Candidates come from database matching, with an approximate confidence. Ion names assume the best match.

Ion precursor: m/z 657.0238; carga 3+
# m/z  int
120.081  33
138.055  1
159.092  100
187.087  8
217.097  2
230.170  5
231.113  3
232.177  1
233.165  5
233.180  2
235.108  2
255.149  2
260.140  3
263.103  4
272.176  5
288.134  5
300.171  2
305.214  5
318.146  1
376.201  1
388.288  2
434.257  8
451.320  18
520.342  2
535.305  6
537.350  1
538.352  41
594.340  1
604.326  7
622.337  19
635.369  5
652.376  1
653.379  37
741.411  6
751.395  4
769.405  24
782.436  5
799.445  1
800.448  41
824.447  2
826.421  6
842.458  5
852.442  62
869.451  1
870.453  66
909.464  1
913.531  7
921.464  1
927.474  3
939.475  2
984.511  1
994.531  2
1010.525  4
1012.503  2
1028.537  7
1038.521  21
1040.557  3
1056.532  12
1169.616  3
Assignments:
451.320 y1 +K[TMTpro]
538.352 y2 +S
653.379 y3 +D
800.448 y4 +F
913.531 y5 +L
434.257 b1 +[TMTpro]-E
535.305 b2 +T
622.337 b3 +S
769.405 b4 +F
870.453 b5 +T
1056.532 b6 +W
1169.616 b7 +L
520.342 y2-H2O
635.369 y3-H2O
782.436 y4-H2O
604.326 b3-H2O
751.395 b4-H2O
852.442 b5-H2O
1038.521 b6-H2O
594.340 a3
741.411 a4
842.458 a5
1028.537 a6
217.097 int SF-H2O
235.108 int SF
260.140 int TW-CO
263.103 int FD
272.176 int WL-CO
288.134 int TW
300.171 int WL
120.081 immonium F
159.092 immonium W
305.214 tag ion
Best candidate: [TMTpro]-ETSFTWLFDSK[TMTpro]
How sure: 99%
Close rivals: none found
PTMs: a TMTpro tag on the N-terminus and a TMTpro tag on K11 | Theoretical neutral mass: 1968.0490 Da | Matched intensity: 90% | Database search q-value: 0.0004 | Source protein: Myomesin-3 (MYOM3, A0A9F2N3M7) | Position in protein: 1131-1141 | Observed mass: 1968.050 Da | Order taken from the database: none

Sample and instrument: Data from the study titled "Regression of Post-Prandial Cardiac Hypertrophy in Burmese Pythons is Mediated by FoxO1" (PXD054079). The sample derives from Python bivittatus. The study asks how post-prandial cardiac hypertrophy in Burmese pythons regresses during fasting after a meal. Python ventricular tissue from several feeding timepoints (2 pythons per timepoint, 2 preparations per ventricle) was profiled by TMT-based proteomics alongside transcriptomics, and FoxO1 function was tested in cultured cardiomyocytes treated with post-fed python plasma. The sample: material: heart ventricle tissue; mixed: pooled feeding timepoints (TMT multiplex). Protein digestion was performed with trypsin. Spectra were acquired on Q Exactive HF-X. The software merged each recognised isotope cluster into one peak at charge 1.